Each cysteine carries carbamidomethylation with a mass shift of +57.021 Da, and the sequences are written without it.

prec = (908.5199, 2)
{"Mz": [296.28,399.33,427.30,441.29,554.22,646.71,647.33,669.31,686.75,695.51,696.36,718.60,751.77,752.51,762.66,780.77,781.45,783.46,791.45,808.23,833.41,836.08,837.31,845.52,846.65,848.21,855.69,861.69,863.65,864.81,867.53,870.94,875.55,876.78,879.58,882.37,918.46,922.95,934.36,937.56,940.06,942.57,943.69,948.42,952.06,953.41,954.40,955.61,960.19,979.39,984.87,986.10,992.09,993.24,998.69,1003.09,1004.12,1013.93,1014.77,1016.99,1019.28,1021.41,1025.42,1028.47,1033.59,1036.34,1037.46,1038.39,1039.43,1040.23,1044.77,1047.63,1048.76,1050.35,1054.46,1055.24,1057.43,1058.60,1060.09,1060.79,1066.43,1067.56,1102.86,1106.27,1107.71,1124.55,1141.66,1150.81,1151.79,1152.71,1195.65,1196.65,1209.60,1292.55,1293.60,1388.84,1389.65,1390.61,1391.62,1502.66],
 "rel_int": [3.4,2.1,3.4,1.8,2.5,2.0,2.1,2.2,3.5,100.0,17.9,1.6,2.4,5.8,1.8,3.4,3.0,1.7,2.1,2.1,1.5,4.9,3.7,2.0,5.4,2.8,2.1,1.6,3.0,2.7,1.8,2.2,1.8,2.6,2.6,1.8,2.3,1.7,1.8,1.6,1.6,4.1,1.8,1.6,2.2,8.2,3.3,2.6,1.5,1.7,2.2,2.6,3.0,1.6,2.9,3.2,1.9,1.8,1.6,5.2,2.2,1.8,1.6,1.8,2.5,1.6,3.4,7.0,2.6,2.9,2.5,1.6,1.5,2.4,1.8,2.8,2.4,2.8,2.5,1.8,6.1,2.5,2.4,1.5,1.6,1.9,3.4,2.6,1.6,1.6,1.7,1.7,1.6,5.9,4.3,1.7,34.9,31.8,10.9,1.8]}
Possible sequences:
1. LTVLPPELGNLDLTGQK(+8.01) (confidence 98%)
Matched intensity: 47% | Bond coverage: 6 of 16 | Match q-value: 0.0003 | Protein's organism: Homo sapiens | Neutral mass: 1815.025 Da
Ions assigned: {"a4": 399.33, "b4": 427.30, "y5": 554.22, "y6": 669.31, "y13^2": 695.51, "y9": 953.41, "y9 iso1": 954.40, "y10": 1066.43, "y10 iso1": 1067.56, "y12": 1292.55, "y12 iso1": 1293.60, "y13": 1389.65, "y13 iso1": 1390.61}

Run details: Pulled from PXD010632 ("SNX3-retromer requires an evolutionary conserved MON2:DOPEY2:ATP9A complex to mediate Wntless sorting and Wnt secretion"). Organism(s): Homo sapiens. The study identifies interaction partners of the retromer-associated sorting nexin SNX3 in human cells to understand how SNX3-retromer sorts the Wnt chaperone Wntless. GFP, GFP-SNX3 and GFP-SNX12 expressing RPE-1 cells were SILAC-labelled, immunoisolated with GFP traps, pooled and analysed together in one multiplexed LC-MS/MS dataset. Experimental condition: strain: RPE-1; material: cell lysate; extract: GFP nanotrap immunoprecipitation; silac channels: GFP (light), GFP-SNX3 (medium), GFP-SNX12 (heavy). Proteins were cut into peptides with trypsin. The measurements used LTQ Orbitrap Velos as the mass spectrometer and CID for fragmentation. Fragment m/z values are accurate only to about 0.5.